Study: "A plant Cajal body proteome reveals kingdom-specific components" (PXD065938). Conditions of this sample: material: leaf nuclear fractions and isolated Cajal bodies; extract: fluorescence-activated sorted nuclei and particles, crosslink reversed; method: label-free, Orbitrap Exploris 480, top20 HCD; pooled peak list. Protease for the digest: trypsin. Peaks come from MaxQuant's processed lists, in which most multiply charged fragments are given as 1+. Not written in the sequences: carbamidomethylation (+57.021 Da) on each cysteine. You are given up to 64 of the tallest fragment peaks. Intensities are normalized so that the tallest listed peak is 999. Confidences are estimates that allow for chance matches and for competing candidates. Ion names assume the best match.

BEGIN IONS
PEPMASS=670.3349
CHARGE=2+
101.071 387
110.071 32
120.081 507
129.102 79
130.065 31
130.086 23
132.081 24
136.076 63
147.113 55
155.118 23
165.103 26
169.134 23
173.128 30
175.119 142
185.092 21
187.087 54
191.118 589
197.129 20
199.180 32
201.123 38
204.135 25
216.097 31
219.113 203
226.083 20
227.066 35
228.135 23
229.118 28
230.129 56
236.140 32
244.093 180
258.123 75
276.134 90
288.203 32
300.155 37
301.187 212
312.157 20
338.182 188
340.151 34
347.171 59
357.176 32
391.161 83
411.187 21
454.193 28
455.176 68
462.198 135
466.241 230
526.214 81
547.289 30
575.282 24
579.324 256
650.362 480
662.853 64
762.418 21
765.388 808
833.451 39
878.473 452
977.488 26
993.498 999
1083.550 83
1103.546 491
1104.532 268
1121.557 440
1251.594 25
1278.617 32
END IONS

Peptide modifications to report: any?
No, there is none to report.

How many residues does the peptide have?
11 amino acid residues.

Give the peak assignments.
993.498 → y8
765.388 → y6
191.118 → a2
120.081 → Imm-F
1103.546 → y9-H2O
650.362 → y5
878.473 → y7
1121.557 → y9
101.071 → Imm-Q
1104.532 → y9-NH3
579.324 → y4
466.241 → y3
219.113 → b2
338.182 → y2
244.093 → int(QD)
175.119 → y1
462.198 → b4
276.134 → int(FQ)
391.161 → int(FQD)
136.076 → Imm-Y
347.171 → b3
201.123 → int(DL-CO)
300.155 → int(LDA)
357.176 → int(QDL)
216.097 → int(QD-CO)
547.289 → a5
229.118 → int(DL)
1251.594 → y10-NH3
575.282 → b5

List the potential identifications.
  AFQDLDALQYR (confidence 0.99)

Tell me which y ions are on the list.
y1, y2, y3, y4, y5, y6, y7, y8 and y9.